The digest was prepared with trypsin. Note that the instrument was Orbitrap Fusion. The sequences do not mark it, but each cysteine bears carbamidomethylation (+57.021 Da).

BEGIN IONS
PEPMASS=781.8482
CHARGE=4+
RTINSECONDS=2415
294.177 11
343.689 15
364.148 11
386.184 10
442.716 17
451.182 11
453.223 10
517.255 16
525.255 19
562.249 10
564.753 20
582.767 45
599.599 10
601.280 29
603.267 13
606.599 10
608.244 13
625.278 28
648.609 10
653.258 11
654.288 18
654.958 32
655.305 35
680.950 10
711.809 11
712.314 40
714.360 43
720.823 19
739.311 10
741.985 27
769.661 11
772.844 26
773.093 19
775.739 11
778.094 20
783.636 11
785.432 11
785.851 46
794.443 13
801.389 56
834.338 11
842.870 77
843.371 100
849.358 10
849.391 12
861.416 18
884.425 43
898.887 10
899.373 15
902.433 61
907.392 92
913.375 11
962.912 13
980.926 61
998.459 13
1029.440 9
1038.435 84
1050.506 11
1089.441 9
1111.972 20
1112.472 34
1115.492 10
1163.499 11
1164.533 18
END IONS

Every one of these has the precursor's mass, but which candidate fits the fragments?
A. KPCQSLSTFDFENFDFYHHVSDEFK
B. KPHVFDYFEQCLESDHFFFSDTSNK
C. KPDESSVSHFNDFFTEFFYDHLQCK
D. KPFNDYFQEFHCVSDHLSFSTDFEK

Option A.

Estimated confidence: high
Explained peaks: 294.177 y(2); 364.148 internal TFD; 386.184 b(3); 442.716 b(8)-H2O++; 451.182 internal STFD; 525.255 b(9)++; 562.249 y(13)+++; 582.767 b(10)++; 601.280 b(5); 625.278 y(5); 654.288 y(15)+++; 711.809 b(12)-H2O++; 712.314 y(11)++; 714.360 b(6); 720.823 b(12)++; 785.851 y(12)++; 801.389 b(7); 842.870 y(13)++; 843.371 y(13)++ isotope; 861.416 y(7); 884.425 b(8)-H2O; 898.887 y(14)-NH3++; 902.433 b(8); 907.392 y(14)++; 980.926 y(15)++; 998.459 y(8); 1029.440 y(16)-H2O++; 1038.435 y(16)++; 1111.972 y(17)++; 1112.472 y(17)++ isotope; 1164.533 b(10)